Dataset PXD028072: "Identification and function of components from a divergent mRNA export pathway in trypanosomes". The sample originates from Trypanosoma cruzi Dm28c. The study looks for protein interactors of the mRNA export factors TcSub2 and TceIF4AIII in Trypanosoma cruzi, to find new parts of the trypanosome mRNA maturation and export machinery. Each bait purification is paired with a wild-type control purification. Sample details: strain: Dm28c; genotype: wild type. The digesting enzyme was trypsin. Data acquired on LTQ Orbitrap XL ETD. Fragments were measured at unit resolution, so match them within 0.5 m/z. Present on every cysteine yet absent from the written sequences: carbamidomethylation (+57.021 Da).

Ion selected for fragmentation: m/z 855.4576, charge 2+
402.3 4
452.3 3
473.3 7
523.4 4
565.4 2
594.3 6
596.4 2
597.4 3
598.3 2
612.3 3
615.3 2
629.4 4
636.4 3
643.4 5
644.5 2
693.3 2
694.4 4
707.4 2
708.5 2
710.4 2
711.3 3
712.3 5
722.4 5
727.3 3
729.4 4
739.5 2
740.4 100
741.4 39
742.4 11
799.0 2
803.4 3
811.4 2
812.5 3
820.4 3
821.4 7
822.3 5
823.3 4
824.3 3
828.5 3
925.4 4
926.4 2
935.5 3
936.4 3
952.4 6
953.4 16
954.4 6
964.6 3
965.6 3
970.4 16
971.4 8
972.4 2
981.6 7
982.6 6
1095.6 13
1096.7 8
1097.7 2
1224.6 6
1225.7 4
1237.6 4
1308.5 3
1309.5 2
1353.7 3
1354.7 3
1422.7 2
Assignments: 402.3: y4, 473.3: y5, 643.4: y7, 740.4: y8, 981.6: y10, 1095.6: y11, 1224.6: y12, 1353.7: y13, 615.3: b6, 729.4: b7, 970.4: b9, 1237.6: b12, 1308.5: b13, 722.4: y8-H2O, 964.6: y10-NH3, 597.4: b6-H2O, 711.3: b7-H2O, 712.3: b7-NH3, 952.4: b9-H2O, 953.4: b9-NH3, 644.5: y7 isotope, 741.4: y8 isotope, 954.4: b9-NH3 isotope, 971.4: b9 isotope, 982.6: y10 isotope, 1096.7: y11 isotope, 1225.7: y12 isotope, 1309.5: b13 isotope, 1354.7: y13 isotope
Match: IGGEEENQLPGLALAAK, confident, 99%
Modified residues: none | Elemental formula: C74H124N20O26 | Calculated mass: 1708.8996 Da | From protein: TerD domain-containing protein (TCDM_10420, V5B2Y1) | Species: Trypanosoma cruzi | Precursor neutral mass: 1708.901 Da